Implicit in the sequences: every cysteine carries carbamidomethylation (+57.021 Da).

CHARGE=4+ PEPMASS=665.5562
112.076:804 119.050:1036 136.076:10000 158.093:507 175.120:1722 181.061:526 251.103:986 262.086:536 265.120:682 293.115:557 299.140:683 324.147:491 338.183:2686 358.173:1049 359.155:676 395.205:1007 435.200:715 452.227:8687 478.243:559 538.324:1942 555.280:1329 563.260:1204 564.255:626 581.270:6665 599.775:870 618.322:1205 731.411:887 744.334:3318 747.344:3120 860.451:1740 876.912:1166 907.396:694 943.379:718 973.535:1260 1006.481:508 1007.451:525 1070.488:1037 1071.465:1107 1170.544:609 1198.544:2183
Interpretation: YASRPGDWHQPVSGVDYYEGGYR (98%)
Precursor error: +2.6 ppm | Matched intensity: 76% | Bonds covered: 11 of 22 | Source protein: Protein transport protein Sec16B (SEC16B, Q96JE7) | Species: Homo sapiens
Fragment matches:
mz,ion
136.08,imm. Y
452.23,y4
581.27,y5
744.33,y6
747.34,b7
338.18,y2
1198.54,b10
175.12,y1
555.28,internal PVSGVD
563.26,y5-H2O
876.91,b16++
1070.49,b9
395.21,y3
599.78,b10++
435.20,y4-NH3
907.40,y7
265.12,internal YE-CO
359.16,internal SGVD
1170.54,a10
478.24,b4
293.12,internal YE
158.09,y1-NH3
324.15,internal WH

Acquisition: Sample species: Homo sapiens. Peptides were fragmented with HCD.